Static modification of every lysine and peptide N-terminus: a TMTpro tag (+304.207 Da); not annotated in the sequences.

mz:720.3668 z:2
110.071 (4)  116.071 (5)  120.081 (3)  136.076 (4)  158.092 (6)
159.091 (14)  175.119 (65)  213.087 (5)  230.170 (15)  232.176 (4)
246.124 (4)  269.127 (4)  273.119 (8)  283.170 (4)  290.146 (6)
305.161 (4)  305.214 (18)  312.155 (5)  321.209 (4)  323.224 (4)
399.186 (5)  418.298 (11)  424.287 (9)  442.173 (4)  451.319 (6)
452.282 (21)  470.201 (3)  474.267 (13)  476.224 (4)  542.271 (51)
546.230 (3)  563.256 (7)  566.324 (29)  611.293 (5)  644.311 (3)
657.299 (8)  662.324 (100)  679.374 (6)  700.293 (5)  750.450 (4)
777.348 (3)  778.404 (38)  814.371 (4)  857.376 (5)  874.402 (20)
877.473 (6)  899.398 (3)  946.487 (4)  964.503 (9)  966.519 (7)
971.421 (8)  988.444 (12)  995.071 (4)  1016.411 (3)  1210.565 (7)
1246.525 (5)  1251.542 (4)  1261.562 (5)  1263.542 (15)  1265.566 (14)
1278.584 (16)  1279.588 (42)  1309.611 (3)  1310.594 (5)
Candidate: FNPDVSWDR
Chance of being right: 0.99
Modifications: only the fixed ones; Calculated mass: 1438.7166 Da; Precursor mass error: +1.7 ppm; Matched intensity: 58%; Bond coverage: 8 of 8; Protein match: Cytochrome c oxidase subunit NDUFA4 (Ndufa4, Q62425); Taxon: Mus musculus; Residues whose order the peaks leave open: none
Matched peaks:
| m/z | ion |
|---|---|
| 120.081 | imm. F |
| 158.092 | y1-NH3 |
| 159.091 | imm. W |
| 175.119 | y1 |
| 213.087 | int PD |
| 273.119 | y2-NH3 |
| 290.146 | y2 |
| 305.214 | tag ion |
| 312.155 | int PDV |
| 399.186 | int PDVS |
| 424.287 | a1 |
| 452.282 | b1 |
| 476.224 | y3 |
| 546.230 | y4-NH3 |
| 563.256 | y4 |
| 566.324 | b2 |
| 644.311 | y5-H2O |
| 662.324 | y5 |
| 700.293 | int PDVSWD |
| 777.348 | y6 |
| 778.404 | b4 |
| 857.376 | y7-NH3 |
| 874.402 | y7 |
| 877.473 | b5 |
| 946.487 | b6-H2O |
| 964.503 | b6 |
| 971.421 | y8-NH3 |
| 988.444 | y8 |

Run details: Sample species: Mus musculus. Experimental condition: strain: C57BL/6J; genotype: wild type; mixed in run: ages 6, 15, 24 and 30 months. The sample was digested using trypsin. Which instrument? Orbitrap Fusion Lumos.